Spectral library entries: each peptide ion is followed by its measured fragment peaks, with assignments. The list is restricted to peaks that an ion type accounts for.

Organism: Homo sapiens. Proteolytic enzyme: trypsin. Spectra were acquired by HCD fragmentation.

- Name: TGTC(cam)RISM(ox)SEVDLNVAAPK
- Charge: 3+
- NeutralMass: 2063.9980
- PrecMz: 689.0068
mz,Height,Ion
102.054,11,imm. E
147.113,24,y1
159.077,30,b2
201.125,20,internal-IS
217.081,12,internal-SE
226.156,12,y2-18
235.076,11,internal-SM(ox)
244.165,100,y2
315.205,30,y3
386.242,18,y4
388.693,12,b7(2+)
496.721,31,b9-18(2+)
505.727,28,b9(2+)
561.244,25,b10-18(2+)
599.356,32,y6
668.292,19,b12-18(2+)
677.299,23,b12(2+)
712.440,28,y7
790.857,29,b14(2+)
827.461,92,y8
840.397,16,b15(2+)
923.413,19,b8
926.528,65,y9
953.972,30,y17(2+)
982.483,49,y18(2+)
1139.491,34,b10
1142.632,21,y11
Confidence: 99%

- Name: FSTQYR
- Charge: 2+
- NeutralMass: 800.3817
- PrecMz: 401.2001
mz,Height,Ion
112.088,2,imm. R-17
120.082,83,imm. F
136.076,3,imm. Y
157.110,2,y1-18
158.093,11,y1-17
175.120,100,y1
207.114,20,a2
212.106,2,internal-TQ-18
217.098,2,b2-18
230.115,3,internal-TQ
235.109,3,b2
320.173,2,y2-18
321.158,4,y2-17
338.186,14,y2
449.218,4,y3-17
466.244,16,y3
567.292,42,y4
636.312,4,y5-18
654.324,38,y5
Confidence: 99%